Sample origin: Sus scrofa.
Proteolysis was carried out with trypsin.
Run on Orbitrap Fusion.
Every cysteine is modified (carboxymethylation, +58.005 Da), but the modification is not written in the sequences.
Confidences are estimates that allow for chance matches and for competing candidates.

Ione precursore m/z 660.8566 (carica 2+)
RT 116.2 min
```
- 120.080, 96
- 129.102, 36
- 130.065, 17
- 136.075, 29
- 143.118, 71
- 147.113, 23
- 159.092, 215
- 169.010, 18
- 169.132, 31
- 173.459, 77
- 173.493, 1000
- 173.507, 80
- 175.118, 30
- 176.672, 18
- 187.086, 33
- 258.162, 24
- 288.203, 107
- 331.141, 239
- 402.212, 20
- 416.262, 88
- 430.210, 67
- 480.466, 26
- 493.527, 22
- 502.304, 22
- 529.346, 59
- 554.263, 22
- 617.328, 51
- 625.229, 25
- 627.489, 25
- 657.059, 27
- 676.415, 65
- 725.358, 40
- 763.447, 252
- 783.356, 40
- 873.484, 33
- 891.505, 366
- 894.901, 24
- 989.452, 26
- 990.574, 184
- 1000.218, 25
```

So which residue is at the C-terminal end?
That is arginine (R).

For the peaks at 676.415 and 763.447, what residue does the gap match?
A difference of 87.032 is observed; it matches serine (S), residue mass 87.032.

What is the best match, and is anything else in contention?
* SGWVQSFIGALR, probability 99%

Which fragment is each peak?
120.08  imm(F)
159.09  imm(W)
175.12  y1
288.20  y2
331.14  b3
402.21  a4
416.26  y4
430.21  b4
529.35  y5
676.42  y6
763.45  y7
891.51  y8
990.57  y9

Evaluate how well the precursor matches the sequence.
The error is 0.0 ppm, given a calculated m/z of 660.8566.